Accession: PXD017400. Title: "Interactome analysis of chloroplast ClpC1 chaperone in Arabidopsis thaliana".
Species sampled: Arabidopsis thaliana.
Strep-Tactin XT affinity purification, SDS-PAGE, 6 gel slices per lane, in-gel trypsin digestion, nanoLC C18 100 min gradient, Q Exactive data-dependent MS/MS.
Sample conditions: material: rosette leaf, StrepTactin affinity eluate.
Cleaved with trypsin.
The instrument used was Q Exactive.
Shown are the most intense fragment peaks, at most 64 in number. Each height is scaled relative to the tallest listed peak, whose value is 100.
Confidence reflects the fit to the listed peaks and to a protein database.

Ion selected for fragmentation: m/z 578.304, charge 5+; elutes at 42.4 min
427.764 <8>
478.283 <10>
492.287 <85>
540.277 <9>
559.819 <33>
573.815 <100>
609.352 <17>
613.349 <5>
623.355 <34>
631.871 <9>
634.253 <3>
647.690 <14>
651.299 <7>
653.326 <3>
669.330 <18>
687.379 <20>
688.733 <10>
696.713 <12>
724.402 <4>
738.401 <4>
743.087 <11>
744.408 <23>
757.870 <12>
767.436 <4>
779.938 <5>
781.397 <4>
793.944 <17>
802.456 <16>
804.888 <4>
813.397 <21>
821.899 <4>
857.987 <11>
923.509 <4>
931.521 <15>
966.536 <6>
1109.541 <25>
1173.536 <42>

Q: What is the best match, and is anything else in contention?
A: SRRDILLEYVQNVKPEFMEM(ox)FVK (prob. 90%); or SRRDILLEYVQNVKPEFM(ox)EMFVK (prob. 10%)

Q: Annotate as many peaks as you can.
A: 427.764 [b7²⁺], 492.287 [b8²⁺], 540.277 [y4], 573.815 [b9²⁺], 623.355 [b10²⁺], 634.253 [internal PEFME], 647.690 [b16³⁺], 669.330 [y5], 687.379 [b11²⁺], 696.713 [b17³⁺], 724.402 [b6-NH3], 744.408 [b12²⁺], 757.870 [y12²⁺], 793.944 [b13²⁺], 813.397 [y13-NH3²⁺], 821.899 [y13²⁺], 857.987 [b14²⁺], 966.536 [b8-NH3], 1109.541 [y9-CH4SO], 1173.536 [y9]

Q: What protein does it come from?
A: At1g63610 (F24D7.19, Q9CAC8), residues 84 to 106 (other genes whose proteins hold it: 4).

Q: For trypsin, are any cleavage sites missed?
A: Count: 2. Location: after R2 and R3.

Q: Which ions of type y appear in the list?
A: y4, y5, y9, y12 and y13.